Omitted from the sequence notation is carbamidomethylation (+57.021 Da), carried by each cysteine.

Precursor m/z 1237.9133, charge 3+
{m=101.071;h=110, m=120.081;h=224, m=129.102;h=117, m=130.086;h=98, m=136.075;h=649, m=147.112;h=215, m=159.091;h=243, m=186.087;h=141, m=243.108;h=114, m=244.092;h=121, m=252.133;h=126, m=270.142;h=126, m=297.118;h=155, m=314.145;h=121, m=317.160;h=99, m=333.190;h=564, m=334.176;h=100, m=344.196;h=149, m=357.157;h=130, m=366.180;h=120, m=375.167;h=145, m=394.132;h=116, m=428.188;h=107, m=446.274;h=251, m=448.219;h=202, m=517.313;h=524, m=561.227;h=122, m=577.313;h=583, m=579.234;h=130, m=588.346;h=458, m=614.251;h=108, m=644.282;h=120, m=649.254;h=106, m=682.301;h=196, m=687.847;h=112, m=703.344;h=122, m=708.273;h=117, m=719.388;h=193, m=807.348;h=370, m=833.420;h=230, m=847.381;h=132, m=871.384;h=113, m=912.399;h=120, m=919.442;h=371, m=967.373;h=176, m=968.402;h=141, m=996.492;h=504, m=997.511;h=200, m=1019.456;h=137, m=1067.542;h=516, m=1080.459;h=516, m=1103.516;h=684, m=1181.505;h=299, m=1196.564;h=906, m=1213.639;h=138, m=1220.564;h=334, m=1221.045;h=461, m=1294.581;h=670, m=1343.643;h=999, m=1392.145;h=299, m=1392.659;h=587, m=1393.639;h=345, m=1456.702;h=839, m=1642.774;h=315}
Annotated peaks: y11 (1343.643), y10 (1196.564), y12 (1456.702), b11 (1294.581), imm(Y) (136.075), y2 (333.190), y4 (517.313), b9 (1080.459), y9 (1067.542), y8 (996.492), y5 (588.346), b7 (807.348), b10 (1181.505), y3 (446.274), imm(W) (159.091), y7 (833.420), imm(F) (120.081), y1 (147.112), y6 (719.388), b8 (967.373), internal-CLT (375.167), internal-AN (186.087), b5 (579.234), internal-CLT-H2O (357.157), b5-H2O (561.227), internal-DGA (244.092), internal-ANQ (314.145), y1-H2O (129.102), b6 (708.273), internal-NQ (243.108), imm(Q) (101.071), internal-NQGQ (428.188), internal-LYG (334.176), y1-NH3 (130.086)
Best match: YN[Deamidated]GKDEVCLTLYGDGAANQGQIFEAYNMAALWK (95%)
Explained intensity: 62%
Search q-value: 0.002
Organism: Mus musculus
Neutral mass: 3710.718 Da
Stretches of unproven order: Y1-D5, Y12-Q21

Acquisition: The sample analysed here came from Mus musculus. Recorded for this sample: material: heart. Proteolysis was carried out with trypsin. The instrument was Q Exactive.